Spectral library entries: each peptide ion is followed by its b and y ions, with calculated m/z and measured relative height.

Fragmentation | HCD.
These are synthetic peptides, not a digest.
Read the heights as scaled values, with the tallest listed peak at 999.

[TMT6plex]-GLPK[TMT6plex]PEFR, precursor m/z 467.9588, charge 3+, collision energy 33
1. (175.119,150) <y1>
2. (287.192,40) <b1>
3. (322.187,569) <y2>
4. (400.276,110) <b2>
5. (427.797,450) <b4++>
6. (476.323,10) <b5++>
7. (501.800,140) <y6++>
8. (540.845,999) <b6++>
9. (548.283,50) <y4>
10. (558.342,20) <y7++>
11. (614.379,150) <b7++>

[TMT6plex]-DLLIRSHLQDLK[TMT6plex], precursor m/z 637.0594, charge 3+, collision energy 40
1. (345.197,619) <b1>
2. (376.276,899) <y1>
3. (420.779,140) <b5++>
4. (458.281,350) <b2>
5. (464.295,40) <b6++>
6. (489.360,999) <y2>
7. (491.798,50) <y6++>
8. (532.824,150) <b7++>
9. (535.314,50) <y7++>
10. (571.365,639) <b3>
11. (589.366,150) <b8++>
12. (604.387,360) <y3>
13. (613.364,50) <y8++>
14. (653.396,160) <b9++>
15. (669.906,40) <y9++>
16. (684.449,300) <b4>
17. (710.909,929) <b10++>
18. (726.448,130) <y10++>
19. (732.445,480) <y4>
20. (767.451,140) <b11++>
21. (782.990,410) <y11++>
22. (845.529,440) <y5>
23. (927.582,40) <b6>
24. (982.588,150) <y6>
25. (1064.641,40) <b7>
26. (1069.620,140) <y7>
27. (1177.725,40) <b8>
28. (1305.784,30) <b9>
29. (1420.811,100) <b10>

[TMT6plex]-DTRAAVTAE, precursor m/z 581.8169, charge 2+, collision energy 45
1. (148.060,618) <y1>
2. (219.098,408) <y2>
3. (320.145,66) <y3>
4. (337.195,210) <b4++>
5. (345.197,789) <b1>
6. (372.714,473) <b5++>
7. (422.248,158) <b6++>
8. (446.245,145) <b2>
9. (472.772,250) <b7++>
10. (508.290,105) <b8++>
11. (602.346,26) <b3>
12. (673.383,53) <b4>
13. (717.389,53) <y7>
14. (744.420,158) <b5>
15. (818.437,999) <y8>
16. (843.489,39) <b6>
17. (944.536,26) <b7>

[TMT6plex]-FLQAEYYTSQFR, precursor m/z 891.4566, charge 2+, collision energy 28
1. (175.119,400) <y1>
2. (322.187,90) <y2>
3. (377.239,999) <b1>
4. (450.246,60) <y3>
5. (490.323,619) <b2>
6. (537.278,100) <y4>
7. (618.381,579) <b3>
8. (638.326,120) <y5>
9. (689.418,300) <b4>
10. (801.389,160) <y6>
11. (818.461,719) <b5>
12. (964.452,450) <y7>
13. (981.524,519) <b6>
14. (1093.495,250) <y8>
15. (1144.588,220) <b7>
16. (1164.532,509) <y9>
17. (1245.635,120) <b8>
18. (1292.591,490) <y10>
19. (1332.667,70) <b9>
20. (1405.675,579) <y11>
21. (1460.726,60) <b10>
22. (1607.794,120) <b11>